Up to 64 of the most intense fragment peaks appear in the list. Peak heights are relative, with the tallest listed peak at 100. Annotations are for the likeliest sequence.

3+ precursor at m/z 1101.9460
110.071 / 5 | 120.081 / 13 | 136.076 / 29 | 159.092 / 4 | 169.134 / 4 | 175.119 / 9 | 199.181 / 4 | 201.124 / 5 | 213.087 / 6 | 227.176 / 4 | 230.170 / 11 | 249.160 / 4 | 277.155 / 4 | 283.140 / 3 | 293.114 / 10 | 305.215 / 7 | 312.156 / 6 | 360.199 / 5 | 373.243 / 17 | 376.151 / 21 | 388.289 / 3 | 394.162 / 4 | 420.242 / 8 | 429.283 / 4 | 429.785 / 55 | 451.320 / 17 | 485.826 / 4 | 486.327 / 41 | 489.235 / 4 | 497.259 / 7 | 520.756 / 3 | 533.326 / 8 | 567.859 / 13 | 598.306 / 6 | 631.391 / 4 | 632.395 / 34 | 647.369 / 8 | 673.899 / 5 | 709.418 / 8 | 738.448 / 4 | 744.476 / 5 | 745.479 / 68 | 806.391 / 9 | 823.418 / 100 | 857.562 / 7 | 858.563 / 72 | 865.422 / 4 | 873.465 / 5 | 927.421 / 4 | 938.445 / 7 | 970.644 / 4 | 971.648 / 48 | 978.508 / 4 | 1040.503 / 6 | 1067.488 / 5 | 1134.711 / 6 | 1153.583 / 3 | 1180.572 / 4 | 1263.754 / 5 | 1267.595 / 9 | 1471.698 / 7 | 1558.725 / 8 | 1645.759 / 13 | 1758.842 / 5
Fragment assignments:
mz,ion
451.320,y1 +K[TMTpro]
738.448,y3 +TW
927.421,b5
1040.503,b6 +I
1153.583,b7 +I
136.076,Y immonium
159.092,W immonium
305.215,tag ion
Match: [TMTpro]-YSPDC[Carbamidomethyl]IIIVVSNPVDILTYVTWK[TMTpro], low
Observed mass: 3302.816 Da
Looks chimeric with: [TMTpro]-DLVILLYETALLSSGFSLEDPQTHANR/3 at m/z 1102.92, with y1 175.119, y3 360.199, y4 497.259, b2 533.326, y5 598.306, b3 632.395, b4 745.479, y7 823.418, b5 858.563, y8 938.445, b6 971.648, y9 1067.488, b7 1134.711, y10 1180.572, b8 1263.754, y11 1267.595, y13 1471.698, y14 1558.725, y15 1645.759, y16 1758.842

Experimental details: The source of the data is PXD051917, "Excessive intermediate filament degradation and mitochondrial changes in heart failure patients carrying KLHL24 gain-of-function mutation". Sample from Homo sapiens. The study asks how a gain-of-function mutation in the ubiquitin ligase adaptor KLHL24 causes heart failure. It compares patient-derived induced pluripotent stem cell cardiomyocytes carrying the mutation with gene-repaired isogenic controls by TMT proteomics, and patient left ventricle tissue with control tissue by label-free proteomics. Protease used: trypsin. For these measurements the instrument was Orbitrap Exploris 480 and fragmentation was done by HCD.